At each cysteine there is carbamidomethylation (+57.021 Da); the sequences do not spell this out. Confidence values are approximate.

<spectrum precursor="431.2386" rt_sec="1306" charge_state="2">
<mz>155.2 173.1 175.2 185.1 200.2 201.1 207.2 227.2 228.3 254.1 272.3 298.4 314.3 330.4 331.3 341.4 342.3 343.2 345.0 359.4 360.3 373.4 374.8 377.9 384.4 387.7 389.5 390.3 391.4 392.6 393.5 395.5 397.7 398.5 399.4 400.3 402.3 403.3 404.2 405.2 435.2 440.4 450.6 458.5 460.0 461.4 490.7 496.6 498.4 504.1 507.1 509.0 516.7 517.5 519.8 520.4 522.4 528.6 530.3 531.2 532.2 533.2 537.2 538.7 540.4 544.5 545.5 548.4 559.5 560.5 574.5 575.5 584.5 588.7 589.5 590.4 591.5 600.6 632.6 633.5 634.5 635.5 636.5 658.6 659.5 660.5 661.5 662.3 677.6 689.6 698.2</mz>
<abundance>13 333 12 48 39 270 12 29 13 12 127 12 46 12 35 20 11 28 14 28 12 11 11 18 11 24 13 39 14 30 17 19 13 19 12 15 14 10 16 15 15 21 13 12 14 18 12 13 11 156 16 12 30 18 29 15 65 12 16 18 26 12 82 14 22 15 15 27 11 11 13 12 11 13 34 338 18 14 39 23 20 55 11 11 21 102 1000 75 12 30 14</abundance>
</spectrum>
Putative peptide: SLAYIER[Label:13C(6)15N(4)] - 0.99
Modifications: a heavy SILAC label on R7
Calculated mass: 860.4631 Da
Cleavages seen: 4 of 6
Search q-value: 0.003
Source protein: MORC family CW-type zinc finger protein 3 (Morc3, F7BJB9)
Location: 281-287
Protein's organism: Mus musculus
Residues the ladder does not order: S1-L2, Y4-I5
Assigned peaks: y1 at 185.1, y2 at 314.3, y4 at 590.4, y5 at 661.5, y5++ at 331.3, b2 at 201.1, b3 at 272.3, b5 at 548.4, b6-H2O at 659.5, a2 at 173.1, y4 13C at 591.5

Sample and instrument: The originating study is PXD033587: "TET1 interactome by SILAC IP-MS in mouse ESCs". Organism of origin: Mus musculus. Sample details: material: embryonic stem cells; silac mix: empty vector IP (light) vs Tet1 FLAG IP (heavy). Proteolytic enzyme: trypsin. Data were collected with CID fragmentation on LTQ Orbitrap Velos. Expect fragment mass errors of up to 0.5 m/z.